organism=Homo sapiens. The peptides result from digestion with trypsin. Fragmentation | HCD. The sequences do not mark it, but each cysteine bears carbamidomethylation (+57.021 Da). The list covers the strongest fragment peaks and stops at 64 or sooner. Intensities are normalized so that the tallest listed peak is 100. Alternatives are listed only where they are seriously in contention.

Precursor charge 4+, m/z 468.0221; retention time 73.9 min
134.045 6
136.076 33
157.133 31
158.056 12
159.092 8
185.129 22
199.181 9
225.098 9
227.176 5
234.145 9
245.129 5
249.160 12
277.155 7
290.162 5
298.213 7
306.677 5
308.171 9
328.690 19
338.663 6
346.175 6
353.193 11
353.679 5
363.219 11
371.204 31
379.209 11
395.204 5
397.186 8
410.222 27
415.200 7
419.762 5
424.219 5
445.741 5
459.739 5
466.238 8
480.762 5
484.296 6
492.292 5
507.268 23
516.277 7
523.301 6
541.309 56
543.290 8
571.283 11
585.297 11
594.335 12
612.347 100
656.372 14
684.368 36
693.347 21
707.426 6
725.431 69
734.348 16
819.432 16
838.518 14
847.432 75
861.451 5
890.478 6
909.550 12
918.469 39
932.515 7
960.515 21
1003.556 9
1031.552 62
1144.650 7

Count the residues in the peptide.
Its length is 17 residues.

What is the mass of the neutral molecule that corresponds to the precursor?
1868.059 Da, obtained as 4 × (m/z − 1.00728).

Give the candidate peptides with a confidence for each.
LGEREVYLAILAGIHSK (99%)

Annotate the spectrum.
234.145 is y2; 371.204 is y3; 541.309 is y5; 612.347 is y6; 306.677 is y6^2; 725.431 is y7; 363.219 is y7^2; 838.518 is y8; 419.762 is y8^2; 909.550 is y9; 585.297 is b5; 684.368 is b6; 847.432 is b7; 424.219 is b7^2; 960.515 is b8; 480.762 is b8^2; 1031.552 is b9; 516.277 is b9^2; 353.193 is y3-H2O; 523.301 is y5-H2O; 594.335 is y6-H2O; 707.426 is y7-H2O; 656.372 is b12-NH3^2; 819.432 is a7; 932.515 is a8; 1003.556 is a9; 157.133 is internal LA-CO; 185.129 is internal LA; 199.181 is internal IL-CO; 225.098 is internal HS; 227.176 is internal IL; 249.160 is internal YL-CO; 277.155 is internal YL; 298.213 is internal LAI; 308.171 is internal GIH; 379.209 is internal AGIH; 395.204 is internal GIHS; 136.076 is immonium Y